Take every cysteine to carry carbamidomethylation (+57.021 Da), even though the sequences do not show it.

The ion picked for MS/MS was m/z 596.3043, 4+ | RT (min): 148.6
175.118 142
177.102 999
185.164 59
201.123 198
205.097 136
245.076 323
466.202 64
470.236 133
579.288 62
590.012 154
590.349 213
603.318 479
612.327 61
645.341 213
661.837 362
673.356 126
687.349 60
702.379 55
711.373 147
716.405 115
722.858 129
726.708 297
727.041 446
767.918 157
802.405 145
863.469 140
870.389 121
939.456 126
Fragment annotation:
mz,ion
175.118,y1+ +R
673.356,y6+
802.405,y7+ +E
939.456,y8+ +H
470.236,y8++
661.837,y12++
711.373,y13++ +V
767.918,y14++ +I
612.327,y17+++ +DGK
645.341,y18+++ +V
726.708,y20+++ +DE
205.097,b2+ +GF
702.379,y13-H2O++
177.102,a2+
245.076,internal-DE
466.202,internal-AHEQ
727.041,y20+++ M+1
Likeliest peptide: GFDEVDGKIVLQAAHEQDLAAR (very likely)
Chemical formula: C103H164N30O35 | Theoretical neutral mass: 2381.1975 Da | Cleavages seen: 10 of 21 | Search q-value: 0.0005 | Species: Pseudomonas putida | Observed mass: 2381.188 Da | Order not fixed by the main ion series: G1-F2, D3-E4, D6-K8, L11-A14, Q17-A21

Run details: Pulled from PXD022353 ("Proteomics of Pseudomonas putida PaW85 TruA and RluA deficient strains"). The biological source of the sample is Pseudomonas putida KT2440. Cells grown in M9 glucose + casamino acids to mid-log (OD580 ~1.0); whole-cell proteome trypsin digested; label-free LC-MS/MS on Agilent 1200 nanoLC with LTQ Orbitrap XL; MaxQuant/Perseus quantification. Experimental condition: strain: PaW85 (KT2440 isogenic); material: whole cells; genotype: truA deletion; medium: M9 glucose + casamino acids; time: mid-log phase. The proteins had been digested by trypsin. What were the spectra measured on? LTQ Orbitrap XL.